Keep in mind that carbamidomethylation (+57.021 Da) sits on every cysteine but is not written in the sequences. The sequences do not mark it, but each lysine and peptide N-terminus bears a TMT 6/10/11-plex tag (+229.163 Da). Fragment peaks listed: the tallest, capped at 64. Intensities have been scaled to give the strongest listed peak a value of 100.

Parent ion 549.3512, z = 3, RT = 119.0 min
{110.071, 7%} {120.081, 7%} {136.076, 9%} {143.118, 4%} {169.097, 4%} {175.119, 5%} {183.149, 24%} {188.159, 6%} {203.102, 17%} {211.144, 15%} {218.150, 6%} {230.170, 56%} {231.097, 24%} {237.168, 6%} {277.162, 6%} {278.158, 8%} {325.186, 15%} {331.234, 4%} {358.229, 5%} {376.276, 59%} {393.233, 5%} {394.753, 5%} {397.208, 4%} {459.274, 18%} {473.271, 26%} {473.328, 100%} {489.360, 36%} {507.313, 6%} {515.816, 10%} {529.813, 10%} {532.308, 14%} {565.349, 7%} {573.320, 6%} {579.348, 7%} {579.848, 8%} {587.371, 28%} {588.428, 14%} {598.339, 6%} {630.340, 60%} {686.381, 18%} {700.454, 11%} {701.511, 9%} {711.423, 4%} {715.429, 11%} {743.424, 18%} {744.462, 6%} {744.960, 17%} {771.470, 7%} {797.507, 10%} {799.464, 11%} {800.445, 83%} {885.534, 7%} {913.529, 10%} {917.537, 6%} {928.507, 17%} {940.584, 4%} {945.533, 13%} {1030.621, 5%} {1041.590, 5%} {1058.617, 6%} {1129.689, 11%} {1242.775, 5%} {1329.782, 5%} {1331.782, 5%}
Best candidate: YRPGLELVLK
Certainty: secure
Molecular formula: C72[13C]8H134N16[15N]2O18 | Intensity explained: 35% | Bonds covered: 5 of 9 | Order not fixed by the main ion series: R2-E6
Peak labels: imm Y 136.08 | intact tag 230.17 | y1 376.28 | b1 393.23 | internal PGLE 397.21 | b6(2+) 473.27 | y2 489.36 | b7(2+) 529.81 | b2-NH3 532.31 | b8(2+) 579.35 | b8(2+) 13C 579.85 | y3 588.43 | b4-NH3 686.38 | y4 701.51 | b5-NH3 799.46 | a6 917.54 | b6-NH3 928.51 | b6 945.53 | a7 1030.62 | b7-NH3 1041.59 | b7 1058.62

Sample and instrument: Taxonomy: Sus scrofa domesticus. Experimental condition: material: lung tissue; tmt mix: control and hydrogen sulfide inhalation lung samples; fraction: fraction 4. Cleaved with trypsin. Instrument: Orbitrap Fusion Lumos (fragmentation by HCD).